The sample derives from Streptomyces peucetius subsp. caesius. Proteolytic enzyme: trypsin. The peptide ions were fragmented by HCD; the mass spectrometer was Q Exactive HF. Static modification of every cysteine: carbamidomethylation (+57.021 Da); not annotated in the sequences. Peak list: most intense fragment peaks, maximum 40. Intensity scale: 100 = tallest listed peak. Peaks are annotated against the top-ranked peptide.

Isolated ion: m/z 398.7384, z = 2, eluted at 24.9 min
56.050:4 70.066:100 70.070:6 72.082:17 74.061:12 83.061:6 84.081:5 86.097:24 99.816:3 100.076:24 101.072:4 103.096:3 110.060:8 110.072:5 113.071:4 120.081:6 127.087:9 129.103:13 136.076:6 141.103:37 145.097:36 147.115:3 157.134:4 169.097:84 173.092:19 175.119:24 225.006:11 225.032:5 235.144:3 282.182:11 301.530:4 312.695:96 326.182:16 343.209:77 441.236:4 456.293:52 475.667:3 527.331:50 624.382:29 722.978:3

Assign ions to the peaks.
imm(P) = 70.07, imm(T) = 74.06, imm(L/I) = 86.10, PA-28 internal = 141.10, a2 = 145.10, PA internal = 169.10, b2 = 173.09, y1 = 175.12, PAL internal = 282.18, y6^2 = 312.70, y3-17 = 326.18, y3 = 343.21, y4 = 456.29, y5 = 527.33, y6 = 624.38

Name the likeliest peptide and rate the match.
ATPALPAR - confident

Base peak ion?
The m/z 70.066 peak is imm(P), meaning the immonium ion of proline.